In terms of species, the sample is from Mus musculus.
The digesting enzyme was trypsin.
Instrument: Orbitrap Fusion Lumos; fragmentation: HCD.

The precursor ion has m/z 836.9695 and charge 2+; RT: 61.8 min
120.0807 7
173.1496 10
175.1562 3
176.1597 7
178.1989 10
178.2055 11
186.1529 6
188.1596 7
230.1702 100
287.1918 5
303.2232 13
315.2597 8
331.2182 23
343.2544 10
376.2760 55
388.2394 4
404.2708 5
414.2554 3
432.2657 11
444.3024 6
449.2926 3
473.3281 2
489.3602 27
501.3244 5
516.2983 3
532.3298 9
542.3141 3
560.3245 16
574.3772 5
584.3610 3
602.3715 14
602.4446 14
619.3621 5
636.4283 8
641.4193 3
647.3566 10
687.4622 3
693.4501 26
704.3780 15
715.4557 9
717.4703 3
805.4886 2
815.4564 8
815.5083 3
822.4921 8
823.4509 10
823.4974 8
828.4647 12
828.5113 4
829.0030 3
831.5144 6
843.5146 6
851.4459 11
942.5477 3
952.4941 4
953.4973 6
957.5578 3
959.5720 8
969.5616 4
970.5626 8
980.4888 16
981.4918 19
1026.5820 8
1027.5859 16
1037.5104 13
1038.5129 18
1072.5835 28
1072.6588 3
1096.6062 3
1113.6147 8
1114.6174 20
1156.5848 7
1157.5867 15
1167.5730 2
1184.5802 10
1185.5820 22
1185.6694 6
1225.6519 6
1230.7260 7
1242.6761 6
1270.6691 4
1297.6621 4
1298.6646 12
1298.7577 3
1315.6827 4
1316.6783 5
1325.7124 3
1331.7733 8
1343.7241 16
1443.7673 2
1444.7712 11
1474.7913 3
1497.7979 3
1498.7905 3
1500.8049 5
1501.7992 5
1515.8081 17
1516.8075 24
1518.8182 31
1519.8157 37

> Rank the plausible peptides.
[+229.1629]-TTQSGFEGFLK[+229.1629]
Certainty: 0.99
Other contenders: none

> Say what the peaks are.
376.2760  y1
489.3602  y2
636.4283  y3
693.4501  y4
822.4921  y5
969.5616  y6
1026.5820  y7
1113.6147  y8
331.2182  b1
432.2657  b2
560.3245  b3
647.3566  b4
704.3780  b5
851.4459  b6
980.4888  b7
1037.5104  b8
1184.5802  b9
1297.6621  b10
414.2554  b2-H2O
542.3141  b3-H2O
303.2232  a1
404.2708  a2
532.3298  a3
619.3621  a4
823.4509  a6
952.4941  a7
1156.5848  a9
120.0807  Imm-F
230.1702  tag ion
823.4974  y5 isotope

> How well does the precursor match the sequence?
Expected m/z 836.9692; deviation +0.4 ppm.

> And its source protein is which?
Uricase (Uox, P25688), residues 165 to 175.

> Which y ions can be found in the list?
y1, y2, y3, y4, y5, y6, y7 and y8.

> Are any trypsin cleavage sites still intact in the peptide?
Zero.